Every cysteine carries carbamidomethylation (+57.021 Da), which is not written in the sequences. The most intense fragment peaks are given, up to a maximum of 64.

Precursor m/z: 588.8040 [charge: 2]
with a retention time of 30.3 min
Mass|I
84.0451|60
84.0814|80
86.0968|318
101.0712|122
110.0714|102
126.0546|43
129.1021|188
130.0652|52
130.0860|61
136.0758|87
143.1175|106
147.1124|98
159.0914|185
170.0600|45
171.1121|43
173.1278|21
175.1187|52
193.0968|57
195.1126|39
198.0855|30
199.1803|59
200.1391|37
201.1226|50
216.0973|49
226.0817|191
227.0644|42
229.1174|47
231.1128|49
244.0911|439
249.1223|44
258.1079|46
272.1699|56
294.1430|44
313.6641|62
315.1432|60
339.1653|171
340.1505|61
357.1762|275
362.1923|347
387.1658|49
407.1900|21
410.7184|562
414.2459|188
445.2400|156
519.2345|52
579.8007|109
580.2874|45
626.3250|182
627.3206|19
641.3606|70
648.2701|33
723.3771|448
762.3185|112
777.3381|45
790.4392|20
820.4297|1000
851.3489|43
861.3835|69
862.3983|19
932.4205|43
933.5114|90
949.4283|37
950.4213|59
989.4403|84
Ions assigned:
m/z 175.1187: y1 +R
m/z 272.1699: y2 +P
m/z 414.2459: y4 +AA
m/z 626.3250: y6 +PD
m/z 313.6641: y6²⁺
m/z 723.3771: y7 +P
m/z 362.1923: y7²⁺
m/z 820.4297: y8 +P
m/z 410.7184: y8²⁺
m/z 933.5114: y9 +L
m/z 244.0911: b2 +QD
m/z 357.1762: b3 +L
m/z 226.0817: b2-H2O
m/z 227.0644: b2-NH3
m/z 339.1653: b3-H2O
m/z 340.1505: b3-NH3
m/z 101.0712: a1
m/z 216.0973: a2
m/z 579.8007: precursor-H2O²⁺
m/z 580.2874: precursor-NH3²⁺
m/z 195.1126: int. PP
m/z 201.1226: int. DL-CO
m/z 229.1174: int. DL
m/z 258.1079: int. DAA
m/z 407.1900: int. PPPD
m/z 84.0451: imm Q-NH3
m/z 86.0968: imm L/I
Peptide: QDLPPPDAAPR
Probability correct: 0.99
Chemical formula: C51H81N15O17 | Precursor mass error: -0.0 ppm | Cleavages seen: 7 of 10 | Observed mass: 1175.593 Da
Probably mixed in: WGAVNESCPR/2 at m/z 588.27, with b3 315.1432, y4 519.2345, y6 762.3185, y7 861.3835, y8 932.4205, y9 989.4403

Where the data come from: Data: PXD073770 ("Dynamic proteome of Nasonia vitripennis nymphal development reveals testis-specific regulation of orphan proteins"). Organism of origin: Nasonia vitripennis. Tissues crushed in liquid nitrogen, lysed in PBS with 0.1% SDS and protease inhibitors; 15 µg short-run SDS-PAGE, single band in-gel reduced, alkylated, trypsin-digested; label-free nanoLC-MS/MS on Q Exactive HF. Protein digestion was performed with trypsin. The data come from Q Exactive HF.